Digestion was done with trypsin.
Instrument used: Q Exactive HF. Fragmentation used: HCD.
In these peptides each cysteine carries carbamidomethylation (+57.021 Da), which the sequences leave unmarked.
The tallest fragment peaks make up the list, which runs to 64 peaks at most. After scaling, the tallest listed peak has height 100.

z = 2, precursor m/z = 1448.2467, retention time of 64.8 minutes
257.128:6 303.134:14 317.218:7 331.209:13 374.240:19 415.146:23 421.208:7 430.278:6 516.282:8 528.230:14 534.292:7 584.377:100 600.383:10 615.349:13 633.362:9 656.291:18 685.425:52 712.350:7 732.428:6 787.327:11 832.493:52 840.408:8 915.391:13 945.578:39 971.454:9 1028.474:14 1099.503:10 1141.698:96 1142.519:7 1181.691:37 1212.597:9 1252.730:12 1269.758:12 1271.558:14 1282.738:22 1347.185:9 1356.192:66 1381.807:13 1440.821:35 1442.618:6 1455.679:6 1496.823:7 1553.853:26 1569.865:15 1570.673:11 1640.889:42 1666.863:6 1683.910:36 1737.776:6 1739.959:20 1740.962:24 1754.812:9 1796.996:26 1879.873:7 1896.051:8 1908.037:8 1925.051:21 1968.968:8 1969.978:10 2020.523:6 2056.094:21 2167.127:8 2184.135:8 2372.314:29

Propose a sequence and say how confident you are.
ALPSN(+0.98)DIQMQLNEGNQPVIFTPLGGLK, 0.90

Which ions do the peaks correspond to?
y3 at 317.218, y4 at 374.240, internal PSN(+0.98)D at 415.146, internal PSN(+0.98)DI at 528.230, y6 at 584.377, internal PSN(+0.98)DIQ at 656.291, y7 at 685.425, b7 at 712.350, y8 at 832.493, b8 at 840.408, y9 at 945.578, b9 at 971.454, b10 at 1099.503, y11 at 1141.698, b11 at 1212.597, y12-NH3 at 1252.730, y12 at 1269.758, y25-H2O^2 at 1347.185, y25^2 at 1356.192, y14 at 1440.821, b13 at 1455.679, y15 at 1569.865, y16 at 1683.910, b16-NH3 at 1737.776, b16 at 1754.812, y17 at 1796.996, y18-NH3 at 1908.037, y18 at 1925.051, y19 at 2056.094, y20-NH3 at 2167.127, y20 at 2184.135

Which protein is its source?
Beta sliding clamp (dnaN, P72856), residues 353 to 379.

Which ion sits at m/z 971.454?
m/z 971.454, ion b9, the first 9 residues (ALPSNDIQM), charge 1+.

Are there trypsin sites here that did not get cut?
No, none.